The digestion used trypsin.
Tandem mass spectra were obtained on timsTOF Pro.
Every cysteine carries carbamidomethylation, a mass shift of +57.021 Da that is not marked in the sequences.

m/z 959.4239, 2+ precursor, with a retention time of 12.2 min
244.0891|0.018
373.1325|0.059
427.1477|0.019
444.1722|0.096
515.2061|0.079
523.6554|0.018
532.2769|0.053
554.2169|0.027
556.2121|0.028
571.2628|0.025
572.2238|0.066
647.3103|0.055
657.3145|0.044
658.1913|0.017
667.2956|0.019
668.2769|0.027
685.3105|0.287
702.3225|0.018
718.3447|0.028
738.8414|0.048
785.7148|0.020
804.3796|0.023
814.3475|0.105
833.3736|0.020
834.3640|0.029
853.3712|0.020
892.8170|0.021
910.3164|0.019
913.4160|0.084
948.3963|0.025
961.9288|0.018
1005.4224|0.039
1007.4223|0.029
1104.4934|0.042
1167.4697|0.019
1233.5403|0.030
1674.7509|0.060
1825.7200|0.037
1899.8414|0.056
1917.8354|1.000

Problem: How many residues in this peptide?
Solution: The peptide is 19 residues long.

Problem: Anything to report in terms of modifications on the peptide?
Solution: No.

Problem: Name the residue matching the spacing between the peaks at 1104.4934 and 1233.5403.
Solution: With a residue mass of 129.0426, glutamate (E) matches the gap of 129.0469.

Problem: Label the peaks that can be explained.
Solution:
532.2769	y5
647.3103	y6
718.3447	y7
833.3736	y8
948.3963	y9
1005.4224	y10
1104.4934	y11
1233.5403	y12
702.3225	y14^2
1674.7509	y17
244.0891	b2
373.1325	b3
444.1722	b4
515.2061	b5
572.2238	b6
685.3105	b7
814.3475	b8
913.4160	b9
427.1477	b4-NH3
554.2169	b6-H2O
667.2956	b7-H2O
668.2769	b7-NH3
657.3145	a7
1917.8354	parent

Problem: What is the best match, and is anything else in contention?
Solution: NEEAAGIEVGDDADNSVGR (prob. 0.99)

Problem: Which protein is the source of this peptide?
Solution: General transcription and DNA repair factor IIH helicase/translocase subunit XPB/SSL2 (SSL2, Q00578), residues 767 to 785.